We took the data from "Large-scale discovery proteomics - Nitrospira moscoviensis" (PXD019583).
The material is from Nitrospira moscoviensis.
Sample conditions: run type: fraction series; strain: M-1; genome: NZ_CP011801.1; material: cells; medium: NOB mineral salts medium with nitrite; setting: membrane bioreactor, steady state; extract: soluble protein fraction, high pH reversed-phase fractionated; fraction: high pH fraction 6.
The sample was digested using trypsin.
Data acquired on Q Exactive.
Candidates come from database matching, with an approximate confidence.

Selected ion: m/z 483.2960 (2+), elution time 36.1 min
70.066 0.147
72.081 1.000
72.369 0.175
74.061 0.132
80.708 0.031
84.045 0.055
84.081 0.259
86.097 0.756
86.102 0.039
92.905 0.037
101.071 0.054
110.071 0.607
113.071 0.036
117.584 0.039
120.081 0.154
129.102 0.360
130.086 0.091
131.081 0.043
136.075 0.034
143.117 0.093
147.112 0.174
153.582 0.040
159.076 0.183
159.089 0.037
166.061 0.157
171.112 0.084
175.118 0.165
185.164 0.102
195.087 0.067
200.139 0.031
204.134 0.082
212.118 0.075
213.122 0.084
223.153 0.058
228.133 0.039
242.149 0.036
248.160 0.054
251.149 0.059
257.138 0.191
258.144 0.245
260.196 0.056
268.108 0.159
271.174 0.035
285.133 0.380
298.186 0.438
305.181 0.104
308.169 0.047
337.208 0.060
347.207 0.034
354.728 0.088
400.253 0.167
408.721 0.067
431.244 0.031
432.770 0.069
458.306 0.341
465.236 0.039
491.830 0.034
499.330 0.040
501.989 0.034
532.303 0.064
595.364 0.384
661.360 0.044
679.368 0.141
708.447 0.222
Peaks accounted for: y1 +R 175.12; y4 +GLL 458.31; y5 +H 595.36; y5^2 298.19; y6 +L 708.45; y6^2 354.73; y8^2 +GV 432.77; b2 +TG 159.08; b3 +V 258.14; y2-NH3 271.17; a1 74.06; a2 131.08; int(GL-CO) 143.12; int(GL) 171.11; int(HG) 195.09; int(LH-CO) 223.15; int(LH) 251.15; int(LHG) 308.17; imm V 72.08; imm L/I 86.10; imm H 110.07
Likeliest peptide: TGVLHGLLR (confidence 0.99)
Precursor mass error: -4.5 ppm | Matched intensity: 56% | Backbone bonds with an ion: 6 of 8 | Taxon: Nitrospira moscoviensis | Neutral mass: 964.577 Da | Order not shown by the fragments: G6-L8